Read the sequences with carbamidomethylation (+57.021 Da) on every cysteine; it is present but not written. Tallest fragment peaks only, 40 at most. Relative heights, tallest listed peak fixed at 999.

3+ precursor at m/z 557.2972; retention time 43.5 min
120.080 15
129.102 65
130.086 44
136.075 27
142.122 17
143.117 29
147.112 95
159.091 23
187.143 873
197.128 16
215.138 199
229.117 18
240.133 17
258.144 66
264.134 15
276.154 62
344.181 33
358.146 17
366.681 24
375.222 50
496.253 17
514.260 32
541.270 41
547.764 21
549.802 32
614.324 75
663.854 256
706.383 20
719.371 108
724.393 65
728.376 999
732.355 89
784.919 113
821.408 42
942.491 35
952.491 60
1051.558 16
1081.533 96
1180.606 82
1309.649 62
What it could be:
- TLEVERPLPMEVEK | 99%
Mods: none; Molecular formula: C73H124N18O24S; Theoretical neutral mass: 1668.8757 Da; Precursor error: -3.5 ppm; Share of listed intensity explained: 83%; Bond coverage: 10 of 13; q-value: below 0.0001; Source protein: Hepatoma-derived growth factor (HDGF, P51858); Protein's organism: Homo sapiens; Residues the ladder does not order: P7-L8, P9-E11
Interpreted peaks:
728.376 y12²⁺
187.143 a2
663.854 y11²⁺
215.138 b2
784.919 y13²⁺
719.371 y12-H2O²⁺
147.112 y1
732.355 y6
614.324 y10²⁺
258.144 y2-H2O
129.102 y1-H2O
276.154 y2
375.222 y3
130.086 y1-NH3
942.491 y8
344.181 b3
549.802 y9²⁺
514.260 int EVER
366.681 y6²⁺
229.117 int EV
197.128 b2-H2O

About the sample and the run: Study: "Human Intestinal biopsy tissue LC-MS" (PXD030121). The sample under study is from Homo sapiens. The sample: material: colon biopsy tissue; clinical group: severe ulcerative colitis; treatment: none (no infliximab history). Cleavage enzyme: trypsin. Spectra were recorded on Orbitrap Exploris 480 using HCD fragmentation.